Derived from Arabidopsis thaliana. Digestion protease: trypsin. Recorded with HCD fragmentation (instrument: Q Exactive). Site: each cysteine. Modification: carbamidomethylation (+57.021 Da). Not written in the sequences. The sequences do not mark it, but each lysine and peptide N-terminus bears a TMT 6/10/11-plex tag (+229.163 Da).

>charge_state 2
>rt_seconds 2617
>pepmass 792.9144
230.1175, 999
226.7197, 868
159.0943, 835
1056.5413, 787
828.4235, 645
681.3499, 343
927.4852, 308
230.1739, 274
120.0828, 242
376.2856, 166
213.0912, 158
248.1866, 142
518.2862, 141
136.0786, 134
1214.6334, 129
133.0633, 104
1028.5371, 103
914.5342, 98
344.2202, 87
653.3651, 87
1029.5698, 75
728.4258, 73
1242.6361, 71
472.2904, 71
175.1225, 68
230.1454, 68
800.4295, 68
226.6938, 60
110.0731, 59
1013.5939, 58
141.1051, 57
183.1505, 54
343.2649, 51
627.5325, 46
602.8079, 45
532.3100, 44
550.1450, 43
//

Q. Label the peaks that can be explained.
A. y1 +N (133.0633), y2 +P (230.1175), b1 +N (344.2202), b3 +SS (518.2862), b4 +Y (681.3499), b5 +F (828.4235), b6 +V (927.4852), b7 +E (1056.5413), b8 +W (1242.6361), y2-NH3 (213.0912), a4 (653.3651), a5 (800.4295), a7 (1028.5371), a8 (1214.6334), imm. F (120.0828), imm. Y (136.0786), imm. W (159.0943), tag ion (230.1739)

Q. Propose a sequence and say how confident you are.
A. {"NSSYFVEWIPN": 0.99}

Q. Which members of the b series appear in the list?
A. b1, b3, b4, b5, b6, b7 and b8.

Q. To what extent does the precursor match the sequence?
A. Theoretical m/z 792.8984; mass error +20.1 ppm.